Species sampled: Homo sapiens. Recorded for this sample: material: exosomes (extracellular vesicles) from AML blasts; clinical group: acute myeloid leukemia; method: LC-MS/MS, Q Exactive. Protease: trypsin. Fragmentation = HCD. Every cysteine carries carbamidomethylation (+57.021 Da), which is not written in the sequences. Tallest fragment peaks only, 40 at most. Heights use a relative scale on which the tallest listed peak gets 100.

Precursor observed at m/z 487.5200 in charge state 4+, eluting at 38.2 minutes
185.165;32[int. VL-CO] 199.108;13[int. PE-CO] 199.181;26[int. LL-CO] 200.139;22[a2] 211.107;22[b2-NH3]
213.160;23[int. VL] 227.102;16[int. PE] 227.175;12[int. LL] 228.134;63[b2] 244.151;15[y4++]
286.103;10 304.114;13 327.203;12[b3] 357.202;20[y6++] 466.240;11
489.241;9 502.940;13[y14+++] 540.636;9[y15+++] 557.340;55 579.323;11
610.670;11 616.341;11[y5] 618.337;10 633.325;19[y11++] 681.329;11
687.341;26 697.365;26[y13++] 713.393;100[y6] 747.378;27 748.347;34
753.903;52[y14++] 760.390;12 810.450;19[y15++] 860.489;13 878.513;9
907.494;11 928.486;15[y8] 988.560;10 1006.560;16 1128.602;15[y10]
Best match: VQVLLGAHSLSQPEPSKR with an M+1 precursor [high]
Molecular formula: C85H144N26O26
Calculated mass: 1945.0745 Da
Matched intensity: 65%
Bond coverage: 10 of 17
Order not shown by the fragments: V1-Q2, G6-A7, S9-L10, S11-Q12, P15-R18